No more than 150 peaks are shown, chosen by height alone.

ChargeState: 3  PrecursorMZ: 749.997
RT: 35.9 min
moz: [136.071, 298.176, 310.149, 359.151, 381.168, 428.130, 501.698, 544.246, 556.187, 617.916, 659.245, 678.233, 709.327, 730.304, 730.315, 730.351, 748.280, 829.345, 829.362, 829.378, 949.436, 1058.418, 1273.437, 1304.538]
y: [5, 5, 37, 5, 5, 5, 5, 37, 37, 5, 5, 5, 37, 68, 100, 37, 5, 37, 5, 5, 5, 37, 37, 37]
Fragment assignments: 136.071 [Imm-Y] | 298.176 [int PIS] | 310.149 [y_2] | 359.151 [b_4] | 381.168 [y_3] | 544.246 [y_4] | 659.245 [y_5] | 730.304 [y_6] | 748.280 [b_7-NH3] | 829.378 [y_7] | 1058.418 [y_9] | 1304.538 [b_12]
Match: ATGEYNEPISQNDVADYAM[+31.9898]K (prob. 40%)

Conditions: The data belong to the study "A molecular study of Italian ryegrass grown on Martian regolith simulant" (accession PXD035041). Origin (species): Lolium multiflorum. Italian ryegrass (Lolium multiflorum) was grown for 14 days on normal soil or on a Martian regolith simulant (MMS-1) to study molecular responses. Leaf and root proteomes were profiled in three biological replicates per condition, alongside gene expression, microscopy and soil analyses. Sample details: material: root. Peptides were produced with trypsin as the protease. Measured on TripleTOF 6600.